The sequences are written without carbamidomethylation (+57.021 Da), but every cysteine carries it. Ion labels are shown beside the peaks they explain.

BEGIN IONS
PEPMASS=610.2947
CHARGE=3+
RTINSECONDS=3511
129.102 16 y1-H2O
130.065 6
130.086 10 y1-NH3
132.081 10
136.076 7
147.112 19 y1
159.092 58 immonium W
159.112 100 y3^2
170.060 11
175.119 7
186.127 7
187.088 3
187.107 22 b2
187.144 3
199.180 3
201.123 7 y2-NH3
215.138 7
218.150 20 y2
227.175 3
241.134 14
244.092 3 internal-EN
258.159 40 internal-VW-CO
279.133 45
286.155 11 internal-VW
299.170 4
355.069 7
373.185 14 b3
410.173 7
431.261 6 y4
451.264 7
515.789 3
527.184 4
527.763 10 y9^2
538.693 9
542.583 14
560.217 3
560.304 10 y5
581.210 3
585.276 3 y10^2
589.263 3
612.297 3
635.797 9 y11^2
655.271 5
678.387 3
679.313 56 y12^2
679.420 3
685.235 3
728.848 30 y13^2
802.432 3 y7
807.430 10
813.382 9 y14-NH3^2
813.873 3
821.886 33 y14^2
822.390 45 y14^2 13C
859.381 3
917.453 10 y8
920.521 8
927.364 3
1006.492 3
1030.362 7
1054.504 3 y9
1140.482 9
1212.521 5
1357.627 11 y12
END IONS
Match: SVWVSTDHDEIENVAK
Confidence: 0.99
PTMs: none | Mass error: -0.9 ppm | Bond coverage: 13 of 15 | Organism: Homo sapiens | Residues the ladder does not order: S1-V2, E10-I11

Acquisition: Species sampled: Homo sapiens. Sample conditions: strain: K562; treatment: none (nuclear proteome); extract: nuclear extract, FASP digest; method: label-free, SAX fractionation; fraction: SAX pH 4. Peptide fragmentation: HCD.